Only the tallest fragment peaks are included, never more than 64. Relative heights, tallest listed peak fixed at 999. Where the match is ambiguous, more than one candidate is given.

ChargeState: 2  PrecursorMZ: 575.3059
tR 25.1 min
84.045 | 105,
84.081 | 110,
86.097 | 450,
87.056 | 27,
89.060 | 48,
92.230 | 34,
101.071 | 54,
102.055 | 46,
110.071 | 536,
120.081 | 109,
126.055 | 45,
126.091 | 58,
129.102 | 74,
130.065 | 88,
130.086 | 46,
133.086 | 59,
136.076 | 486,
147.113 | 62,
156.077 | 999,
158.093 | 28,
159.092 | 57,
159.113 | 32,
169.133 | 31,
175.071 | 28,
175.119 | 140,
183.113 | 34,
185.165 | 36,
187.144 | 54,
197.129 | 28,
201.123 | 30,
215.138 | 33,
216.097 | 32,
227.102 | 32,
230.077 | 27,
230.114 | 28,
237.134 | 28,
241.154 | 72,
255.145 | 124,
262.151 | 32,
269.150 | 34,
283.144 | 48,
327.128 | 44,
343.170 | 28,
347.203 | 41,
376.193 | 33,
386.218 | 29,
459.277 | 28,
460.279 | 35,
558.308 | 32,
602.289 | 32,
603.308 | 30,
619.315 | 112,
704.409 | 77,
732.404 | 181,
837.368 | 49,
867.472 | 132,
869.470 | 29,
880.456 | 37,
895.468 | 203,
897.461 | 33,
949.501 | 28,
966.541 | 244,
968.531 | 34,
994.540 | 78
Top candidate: RGELYLYVH (95%)
Modifications: none; Formula: C54H80N14O14; Monoisotopic mass: 1148.5978 Da; Precursor mass error: -0.5 ppm; Backbone bonds with an ion: 5 of 8; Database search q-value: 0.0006; Source protein: Larval serum protein 2 (Lsp2, Q24388); Location: 255-263; Species: Drosophila melanogaster; Specificity: one end was not made by the enzyme
Explained peaks: 84.05 -> immonium E-H2O, 86.10 -> immonium L/I, 102.06 -> immonium E, 110.07 -> immonium H, 136.08 -> immonium Y, 156.08 -> y1, 237.13 -> y2-H2O, 255.15 -> y2, 343.17 -> b3, 602.29 -> b5-NH3, 619.32 -> b5, 704.41 -> a6, 732.40 -> b6, 867.47 -> a7, 895.47 -> b7, 966.54 -> a8, 994.54 -> b8

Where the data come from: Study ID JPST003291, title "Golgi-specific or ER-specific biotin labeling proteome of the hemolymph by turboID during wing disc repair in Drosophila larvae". Taxon: Drosophila melanogaster. Experimental condition: material: larval hemolymph; genotype: fat body Mgat2-V5-TurboID (Golgi-targeted); treatment: wing disc ablation. The peptides result from digestion with trypsin. Spectra were recorded on Q Exactive using HCD fragmentation.